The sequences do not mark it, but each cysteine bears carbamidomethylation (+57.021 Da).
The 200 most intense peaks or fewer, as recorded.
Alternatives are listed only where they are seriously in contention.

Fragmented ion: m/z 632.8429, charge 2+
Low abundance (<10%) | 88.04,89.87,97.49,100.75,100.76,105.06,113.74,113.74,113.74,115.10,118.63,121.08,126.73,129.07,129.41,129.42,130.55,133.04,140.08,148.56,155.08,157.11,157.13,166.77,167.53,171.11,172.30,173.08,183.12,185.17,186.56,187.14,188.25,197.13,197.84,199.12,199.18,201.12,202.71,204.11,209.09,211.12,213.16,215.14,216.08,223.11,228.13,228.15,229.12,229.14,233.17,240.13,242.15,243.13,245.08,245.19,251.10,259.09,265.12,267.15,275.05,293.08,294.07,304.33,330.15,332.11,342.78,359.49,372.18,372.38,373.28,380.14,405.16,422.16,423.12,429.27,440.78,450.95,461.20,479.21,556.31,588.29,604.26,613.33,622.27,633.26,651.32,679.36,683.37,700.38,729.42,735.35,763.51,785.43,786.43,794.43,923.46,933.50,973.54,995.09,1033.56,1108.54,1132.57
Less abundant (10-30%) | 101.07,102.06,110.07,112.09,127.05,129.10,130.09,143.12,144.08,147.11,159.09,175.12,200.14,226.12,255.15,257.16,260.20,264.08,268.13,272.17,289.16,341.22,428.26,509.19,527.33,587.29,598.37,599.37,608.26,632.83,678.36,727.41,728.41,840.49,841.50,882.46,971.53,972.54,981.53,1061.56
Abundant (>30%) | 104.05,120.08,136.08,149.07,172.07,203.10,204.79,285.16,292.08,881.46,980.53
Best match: NGIVSYEEIIK (prob. 99%)
PTMs: none
Chemical formula: C57H93N13O19
Monoisotopic mass: 1263.6711 Da
Mass error: +0.1 ppm
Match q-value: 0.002
Precursor neutral mass: 1263.671 Da
Residues the ladder does not order: N1-G2, Y6-E8
Interpreted peaks:
102.06 → Imm-E
129.10 → y1-H2O
130.09 → y1-NH3
136.08 → Imm-Y
144.08 → a2
147.11 → y1
172.07 → b2
173.08 → b2+i
257.16 → a3
260.20 → y2
267.15 → b3-H2O
268.13 → b3-NH3
285.16 → b3
372.18 → internal-EEI
373.28 → y3
380.14 → internal-SYE
422.16 → internal-YEE
479.21 → internal-VSYE
509.19 → internal-SYEE
794.43 → y6
881.46 → y7
882.46 → y7+i
980.53 → y8
981.53 → y8+i

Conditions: Enzyme: trypsin. The experiment used Q Exactive as its mass spectrometer.